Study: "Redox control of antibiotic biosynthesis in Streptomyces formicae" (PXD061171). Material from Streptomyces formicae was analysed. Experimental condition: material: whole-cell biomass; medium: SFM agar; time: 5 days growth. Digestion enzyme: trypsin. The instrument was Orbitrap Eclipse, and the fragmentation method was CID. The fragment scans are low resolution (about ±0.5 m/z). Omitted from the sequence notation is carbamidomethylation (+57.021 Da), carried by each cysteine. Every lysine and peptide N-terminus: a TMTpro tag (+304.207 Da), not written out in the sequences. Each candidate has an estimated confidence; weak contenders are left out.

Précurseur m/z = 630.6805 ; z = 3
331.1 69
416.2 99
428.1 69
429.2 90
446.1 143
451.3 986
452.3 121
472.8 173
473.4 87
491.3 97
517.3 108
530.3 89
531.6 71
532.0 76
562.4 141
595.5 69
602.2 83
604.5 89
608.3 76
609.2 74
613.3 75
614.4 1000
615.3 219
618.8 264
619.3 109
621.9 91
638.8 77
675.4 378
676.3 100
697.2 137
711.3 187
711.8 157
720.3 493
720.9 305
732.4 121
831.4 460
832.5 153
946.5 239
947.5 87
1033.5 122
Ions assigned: 416.2: b5++ | 429.2: y4++ | 451.3: y1 | 452.3: y1 isotope | 472.8: y5++ | 491.3: b1 | 517.3: b7++ | 530.3: y6++ | 562.4: b2 | 608.3: y8++ | 614.4: y2 | 615.3: y2 isotope | 638.8: b9++ | 675.4: b3 | 676.3: b3 isotope | 711.3: b10-H2O++ | 720.3: b10++ | 732.4: b4 | 831.4: b5 | 832.5: b5 isotope | 946.5: b6 | 947.5: b6 isotope | 1033.5: b7
Ranked matches:
#1 WAIGVDSDQYK [99%]
Elemental formula: C74[13C]14H134N16[15N]4O25 | Theoretical neutral mass: 1889.0180 Da | Precursor error: +0.9 ppm | Explained intensity: 74% | Bond coverage: 9 of 10 | Measured neutral mass: 1889.020 Da | Order not fixed by the main ion series: D8-Q9